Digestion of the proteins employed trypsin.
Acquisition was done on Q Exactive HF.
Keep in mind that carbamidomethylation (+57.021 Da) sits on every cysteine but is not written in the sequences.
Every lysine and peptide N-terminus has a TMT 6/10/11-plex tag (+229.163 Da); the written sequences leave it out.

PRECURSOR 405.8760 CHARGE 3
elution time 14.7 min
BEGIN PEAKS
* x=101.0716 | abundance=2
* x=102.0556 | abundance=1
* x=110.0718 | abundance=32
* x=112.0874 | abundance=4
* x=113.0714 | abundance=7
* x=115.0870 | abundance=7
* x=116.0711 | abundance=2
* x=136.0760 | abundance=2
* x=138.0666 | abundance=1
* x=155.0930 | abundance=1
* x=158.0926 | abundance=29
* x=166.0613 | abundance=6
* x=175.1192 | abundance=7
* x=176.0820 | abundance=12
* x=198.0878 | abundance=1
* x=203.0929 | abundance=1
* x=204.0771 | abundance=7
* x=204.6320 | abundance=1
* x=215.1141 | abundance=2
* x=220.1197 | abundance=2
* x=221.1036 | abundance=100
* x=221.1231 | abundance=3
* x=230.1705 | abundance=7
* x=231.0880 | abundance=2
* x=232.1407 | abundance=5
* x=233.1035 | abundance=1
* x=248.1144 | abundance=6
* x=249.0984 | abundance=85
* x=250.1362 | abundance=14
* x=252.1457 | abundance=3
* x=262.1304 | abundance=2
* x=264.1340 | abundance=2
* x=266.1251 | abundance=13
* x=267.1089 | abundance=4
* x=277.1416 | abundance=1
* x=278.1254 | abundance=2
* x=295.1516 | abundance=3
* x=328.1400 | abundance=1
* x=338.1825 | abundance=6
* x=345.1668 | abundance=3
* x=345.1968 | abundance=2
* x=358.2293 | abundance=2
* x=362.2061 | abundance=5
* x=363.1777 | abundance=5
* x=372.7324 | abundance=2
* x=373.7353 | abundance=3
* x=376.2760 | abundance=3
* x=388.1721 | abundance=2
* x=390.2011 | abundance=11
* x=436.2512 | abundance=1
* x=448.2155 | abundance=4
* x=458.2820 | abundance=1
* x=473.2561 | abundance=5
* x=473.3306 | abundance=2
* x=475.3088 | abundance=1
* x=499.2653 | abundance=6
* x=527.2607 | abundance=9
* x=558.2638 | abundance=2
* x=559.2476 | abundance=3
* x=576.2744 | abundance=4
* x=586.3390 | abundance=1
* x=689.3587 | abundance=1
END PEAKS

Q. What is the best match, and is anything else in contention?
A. CHIQSEGR (prob. 0.99)

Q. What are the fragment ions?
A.
101.0716	Q immonium
102.0556	E immonium
110.0718	H immonium
112.0874	R-NH3 immonium
158.0926	y1-NH3
175.1192	y1
215.1141	y2-NH3
230.1705	whole tag
232.1407	y2
264.1340	b2++
362.2061	a1
390.2011	b1
448.2155	y4
499.2653	a2
527.2607	b2
558.2638	y5-H2O
559.2476	y5-NH3
576.2744	y5
689.3587	y6

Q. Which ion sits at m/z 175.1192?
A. What appears at m/z 175.1192 is y1, namely the last residue (R), charge 1+.